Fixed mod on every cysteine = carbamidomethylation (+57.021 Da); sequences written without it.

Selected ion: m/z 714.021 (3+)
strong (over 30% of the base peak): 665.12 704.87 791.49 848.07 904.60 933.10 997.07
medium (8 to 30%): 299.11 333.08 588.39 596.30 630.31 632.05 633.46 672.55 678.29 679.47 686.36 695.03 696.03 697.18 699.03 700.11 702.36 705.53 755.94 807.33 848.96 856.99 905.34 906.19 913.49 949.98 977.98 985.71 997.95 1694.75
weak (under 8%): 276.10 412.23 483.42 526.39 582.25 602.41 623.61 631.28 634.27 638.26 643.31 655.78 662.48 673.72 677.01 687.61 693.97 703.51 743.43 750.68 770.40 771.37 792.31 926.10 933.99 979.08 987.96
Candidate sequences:
#1 AVAGDTSGDYESMLLALLGKE (confidence 0.90)
Modifications: none
Chemical formula: C92H150N22O34S
Matched intensity: 42%
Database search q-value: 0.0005
Order not fixed by the main ion series: A1-V2, D5-L14
Matched peaks: y2+ at 276.10 | b4+ at 299.11 | y3+ at 333.08 | y6+ at 630.31 | y7+ at 743.43 | b15++ at 755.94 | b16++ at 791.49 | b17++ at 848.07 | b18++ at 904.60 | b19++ at 933.10 | y18++ at 949.98 | y19++ at 985.71 | b20-H2O++ at 987.96 | b20++ at 997.07 | b17+ at 1694.75

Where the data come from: The proteins had been digested by trypsin. Acquired with CID fragmentation. Fragment masses are of low resolution, good to about 0.5 m/z.